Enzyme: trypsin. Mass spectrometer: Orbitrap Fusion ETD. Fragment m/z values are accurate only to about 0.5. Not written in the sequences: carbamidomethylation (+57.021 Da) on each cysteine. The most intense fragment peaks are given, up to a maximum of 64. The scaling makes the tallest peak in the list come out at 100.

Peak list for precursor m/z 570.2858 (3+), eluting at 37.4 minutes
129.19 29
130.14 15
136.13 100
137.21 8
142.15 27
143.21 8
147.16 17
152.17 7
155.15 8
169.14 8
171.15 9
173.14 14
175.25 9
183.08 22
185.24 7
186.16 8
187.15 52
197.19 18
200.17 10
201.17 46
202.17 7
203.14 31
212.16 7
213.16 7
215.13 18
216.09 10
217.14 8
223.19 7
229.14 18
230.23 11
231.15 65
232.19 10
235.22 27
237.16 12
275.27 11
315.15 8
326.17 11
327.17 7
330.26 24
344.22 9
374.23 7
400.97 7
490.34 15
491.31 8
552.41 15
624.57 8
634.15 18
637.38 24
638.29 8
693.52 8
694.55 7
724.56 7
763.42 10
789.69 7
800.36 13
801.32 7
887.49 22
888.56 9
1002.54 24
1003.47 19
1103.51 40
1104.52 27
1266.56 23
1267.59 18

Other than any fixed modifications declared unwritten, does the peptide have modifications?
None.

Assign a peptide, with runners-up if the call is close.
ITEVYTDSYFNTKK
Estimated probability: 0.99

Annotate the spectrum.
mz,ion
147.16,y1
275.27,y2
490.34,y4
637.38,y5
800.36,y6
400.97,y6^2
887.49,y7
1002.54,y8
1103.51,y9
552.41,y9^2
1266.56,y10
634.15,y10^2
215.13,b2
344.22,b3
197.19,b2-18
326.17,b3-18
187.15,a2
136.13,Imm-Y
638.29,y5 13C
801.32,y6 13C
888.56,y7 13C
1003.47,y8 13C
1104.52,y9 13C
1267.59,y10 13C

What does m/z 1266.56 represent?
The ion observed at m/z 1266.56 is y10. It represents the last 10 residues (YTDSYFNTKK), charge 1+.

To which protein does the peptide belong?
Protein GldO (NU08_1357, A0A444W214, Flavobacterium anhuiense), residues 110 to 123 (not unique: other genes encoding it, 2).

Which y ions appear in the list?
y1, y2, y4, y5, y6, y7, y8, y9 and y10.